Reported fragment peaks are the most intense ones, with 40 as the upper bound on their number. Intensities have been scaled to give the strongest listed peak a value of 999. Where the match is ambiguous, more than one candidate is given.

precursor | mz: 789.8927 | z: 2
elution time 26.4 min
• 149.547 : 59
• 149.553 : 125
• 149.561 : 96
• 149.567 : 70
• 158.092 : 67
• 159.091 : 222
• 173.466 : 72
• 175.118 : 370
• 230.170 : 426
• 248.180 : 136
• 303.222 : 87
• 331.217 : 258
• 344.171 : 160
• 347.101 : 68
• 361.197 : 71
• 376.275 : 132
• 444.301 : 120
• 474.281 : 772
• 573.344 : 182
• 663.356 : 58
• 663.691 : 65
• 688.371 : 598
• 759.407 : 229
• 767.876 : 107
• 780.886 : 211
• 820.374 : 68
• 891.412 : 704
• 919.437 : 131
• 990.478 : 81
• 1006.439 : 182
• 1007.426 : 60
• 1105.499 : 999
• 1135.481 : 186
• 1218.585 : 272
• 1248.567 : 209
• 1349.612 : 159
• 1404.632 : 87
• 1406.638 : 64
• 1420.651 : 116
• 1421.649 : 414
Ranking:
  [+229.1629]-TLEDAC[+57.0215]ADLWR: confident
Modifications: a TMT 6/10/11-plex tag on the N-terminus and carbamidomethylation on C6
Molecular formula: C65[13C]4H108N17[15N]O22S
Calculated monoisotopic mass: 1577.7711 Da
Bonds covered: 10 of 10
Organism: Chaetomium thermophilum
Residues the ladder does not order: none
Labelled peaks:
y1-NH3	158.092
imm W	159.091
y1	175.118
cleaved tag	230.170
a1	303.222
b1	331.217
y2-NH3	344.171
int DAC[+57.0215]	347.101
y2	361.197
b2	444.301
y3	474.281
b3	573.344
b4	688.371
b5	759.407
parent-H2O^2	780.886
y6	820.374
y7	891.412
b6	919.437
b7	990.478
y8	1006.439
b8	1105.499
y9	1135.481
b9	1218.585
y10	1248.567

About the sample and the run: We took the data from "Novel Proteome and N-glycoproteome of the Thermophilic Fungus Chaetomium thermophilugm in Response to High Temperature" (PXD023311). The sample was sourced from Thermochaetoides thermophila. Sample details: strain: CGMCC 3.17990; material: mycelium; medium: CCM medium; time: 3 days growth; temperature: 30, 50 and 55 °C mixed in one TMT set; fraction: 10. Protease: trypsin. Fragmentation by HCD; spectra measured on Q Exactive Plus.